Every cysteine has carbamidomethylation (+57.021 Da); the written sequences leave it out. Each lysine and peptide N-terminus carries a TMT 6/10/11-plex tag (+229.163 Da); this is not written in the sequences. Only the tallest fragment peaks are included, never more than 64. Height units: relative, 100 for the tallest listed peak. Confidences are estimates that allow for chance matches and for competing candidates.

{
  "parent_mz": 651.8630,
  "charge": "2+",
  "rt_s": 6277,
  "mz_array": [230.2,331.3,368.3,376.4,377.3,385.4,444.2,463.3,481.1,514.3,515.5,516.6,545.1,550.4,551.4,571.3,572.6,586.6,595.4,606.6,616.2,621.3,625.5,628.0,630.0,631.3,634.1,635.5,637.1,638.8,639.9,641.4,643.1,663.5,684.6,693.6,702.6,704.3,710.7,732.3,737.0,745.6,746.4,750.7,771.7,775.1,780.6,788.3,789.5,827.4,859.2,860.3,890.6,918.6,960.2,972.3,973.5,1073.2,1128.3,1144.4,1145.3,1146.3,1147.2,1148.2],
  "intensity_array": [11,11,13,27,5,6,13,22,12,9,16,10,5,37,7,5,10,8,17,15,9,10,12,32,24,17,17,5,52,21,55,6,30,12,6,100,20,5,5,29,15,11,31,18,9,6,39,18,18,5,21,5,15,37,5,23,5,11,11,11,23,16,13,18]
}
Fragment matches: y(3)+ +PLR (385.4); y(4)+ +W (571.3); y(6)+ +GC (788.3); y(7)+ +A (859.2); y(8)+ +L (972.3); b(1)+ +T (331.3); b(2)+ +L (444.2); b(3)+ +A (515.5); b(5)+ +GC (732.3); b(6)+ +W (918.6); a(5)+ (704.3); parent-H2O++ (643.1); y(7)+ M+1 (860.3); y(8)+ M+1 (973.5)
Suggested sequence: TLAGCWPLR [99%]
Modified residues: only the fixed ones
Molecular formula: C56[13C]4H96N15[15N]O14S
Mass error: -0.2 ppm
Cleavages seen: 5 of 8
Source protein: Rhomboid domain-containing protein 3 (RHBDD3, Q9Y3P4)
Species: Homo sapiens
Residues the ladder does not order: G4-C5, P7-R9

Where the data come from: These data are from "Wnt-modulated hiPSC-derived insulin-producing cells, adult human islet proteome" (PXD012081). Species: Homo sapiens. Proteolytic enzyme: trypsin. Tandem mass spectra were obtained on Orbitrap Fusion by means of CID fragmentation. The fragment scans are low resolution (about ±0.5 m/z).